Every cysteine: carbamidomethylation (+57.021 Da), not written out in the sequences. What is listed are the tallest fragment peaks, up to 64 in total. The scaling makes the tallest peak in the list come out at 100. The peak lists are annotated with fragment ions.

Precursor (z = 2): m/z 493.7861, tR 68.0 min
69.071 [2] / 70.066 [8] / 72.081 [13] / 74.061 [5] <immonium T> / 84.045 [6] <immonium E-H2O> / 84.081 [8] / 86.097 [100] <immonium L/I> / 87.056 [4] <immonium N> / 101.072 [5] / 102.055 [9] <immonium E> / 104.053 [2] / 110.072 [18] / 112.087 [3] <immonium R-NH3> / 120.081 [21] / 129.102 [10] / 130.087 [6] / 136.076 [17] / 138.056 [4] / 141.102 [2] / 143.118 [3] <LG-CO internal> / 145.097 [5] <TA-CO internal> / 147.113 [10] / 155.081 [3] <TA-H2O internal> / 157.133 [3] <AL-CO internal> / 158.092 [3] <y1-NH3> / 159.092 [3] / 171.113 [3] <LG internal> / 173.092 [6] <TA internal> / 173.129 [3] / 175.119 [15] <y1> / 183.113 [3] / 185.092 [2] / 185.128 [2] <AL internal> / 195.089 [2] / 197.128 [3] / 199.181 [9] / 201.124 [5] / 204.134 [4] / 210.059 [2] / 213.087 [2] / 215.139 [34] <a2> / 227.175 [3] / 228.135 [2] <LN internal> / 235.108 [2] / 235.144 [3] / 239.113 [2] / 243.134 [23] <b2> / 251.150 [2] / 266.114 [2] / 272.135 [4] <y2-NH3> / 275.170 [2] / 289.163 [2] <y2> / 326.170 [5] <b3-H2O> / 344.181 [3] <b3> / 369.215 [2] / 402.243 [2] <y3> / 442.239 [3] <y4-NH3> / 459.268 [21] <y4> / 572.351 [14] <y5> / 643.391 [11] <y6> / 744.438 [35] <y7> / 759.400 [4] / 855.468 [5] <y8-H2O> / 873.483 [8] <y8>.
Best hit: IETALGLNR (high, 99%)
Elemental formula: C42H75N13O14 | Precursor mass error: +2.0 ppm | Matched intensity: 64% | Backbone bonds with an ion: 8 of 8 | Residues the ladder does not order: none

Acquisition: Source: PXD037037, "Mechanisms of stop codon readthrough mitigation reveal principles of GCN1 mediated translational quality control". The study's record names Caenorhabditis elegans and Homo sapiens. The peptides come from proteins digested with trypsin. MS instrument: Q Exactive HF | fragmentation: HCD.